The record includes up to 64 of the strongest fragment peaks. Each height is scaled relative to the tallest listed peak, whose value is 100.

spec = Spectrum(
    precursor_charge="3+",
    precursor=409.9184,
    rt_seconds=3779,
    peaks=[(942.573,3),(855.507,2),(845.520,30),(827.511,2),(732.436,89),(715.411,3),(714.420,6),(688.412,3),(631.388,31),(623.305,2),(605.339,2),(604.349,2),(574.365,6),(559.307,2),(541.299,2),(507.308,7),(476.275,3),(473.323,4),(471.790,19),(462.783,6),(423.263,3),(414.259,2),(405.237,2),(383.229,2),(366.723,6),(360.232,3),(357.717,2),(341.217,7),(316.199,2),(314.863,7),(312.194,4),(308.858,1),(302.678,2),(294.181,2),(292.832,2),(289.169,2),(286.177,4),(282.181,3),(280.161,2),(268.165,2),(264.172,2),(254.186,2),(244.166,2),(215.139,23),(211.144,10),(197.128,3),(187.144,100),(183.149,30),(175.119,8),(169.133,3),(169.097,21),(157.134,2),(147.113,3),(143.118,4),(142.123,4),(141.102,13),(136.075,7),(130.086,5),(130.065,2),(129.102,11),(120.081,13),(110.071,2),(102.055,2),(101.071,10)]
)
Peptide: TIAPITGTIK(cam)R
Est. probability: 90%
PTMs: carbamidomethylation on K10 | Molecular formula: C54H98N16O16 | Mass error: -1.1 ppm | Intensity explained: 81% | Bond coverage: 9 of 10 | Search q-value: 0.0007 | Protein match: Cytochrome c oxidase subunit 9, mitochondrial (COX9, P07255) | Measured neutral mass: 1226.733 Da
Peak identities: 175.119: y1 +R, 360.232: y2 +K(cam), 473.323: y3 +I, 574.365: y4 +T, 631.388: y5 +G, 316.199: y5(2+), 732.436: y6 +T, 366.723: y6(2+), 845.520: y7 +I, 423.263: y7(2+), 942.573: y8 +P, 471.790: y8(2+), 314.863: y8(3+), 507.308: y9(2+) +A, 215.139: b2 +TI, 286.177: b3 +A, 383.229: b4 +P, 714.420: y6-18, 715.411: y6-17, 357.717: y6-18(2+), 827.511: y7-18, 414.259: y7-18(2+), 462.783: y8-18(2+), 197.128: b2-18, 268.165: b3-18, 187.144: a2, 141.102: int. AP-28, 169.097: int. AP, 183.149: int. PI-28, 211.144: int. PI, 282.181: int. IAP, 294.181: int. PIT-18, 312.194: int. PIT

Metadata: Origin (species): Saccharomyces cerevisiae. The proteins were cleaved with trypsin. Spectra were acquired on Orbitrap Exploris 480.